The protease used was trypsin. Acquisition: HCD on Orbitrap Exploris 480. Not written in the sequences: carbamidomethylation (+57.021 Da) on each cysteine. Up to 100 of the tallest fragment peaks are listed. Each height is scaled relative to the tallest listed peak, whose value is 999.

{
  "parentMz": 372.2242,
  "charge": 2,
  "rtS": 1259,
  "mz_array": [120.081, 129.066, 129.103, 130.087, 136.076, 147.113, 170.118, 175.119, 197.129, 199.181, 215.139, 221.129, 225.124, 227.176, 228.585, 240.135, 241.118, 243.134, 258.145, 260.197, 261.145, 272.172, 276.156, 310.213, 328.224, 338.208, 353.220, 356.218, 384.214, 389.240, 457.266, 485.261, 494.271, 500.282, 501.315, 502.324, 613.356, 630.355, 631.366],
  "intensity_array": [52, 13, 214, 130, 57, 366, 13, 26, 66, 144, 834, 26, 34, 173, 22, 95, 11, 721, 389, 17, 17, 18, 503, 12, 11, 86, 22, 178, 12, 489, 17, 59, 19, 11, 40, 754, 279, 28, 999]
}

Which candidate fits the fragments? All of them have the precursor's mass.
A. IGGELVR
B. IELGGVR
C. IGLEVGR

Option B, IELGGVR.

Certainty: high, 90%
Interpreted peaks:
y1 175.12
a2 215.14
b2-H2O 225.12
b2 243.13
a3 328.22
b3-H2O 338.21
b3 356.22
y5 501.32
y6 630.36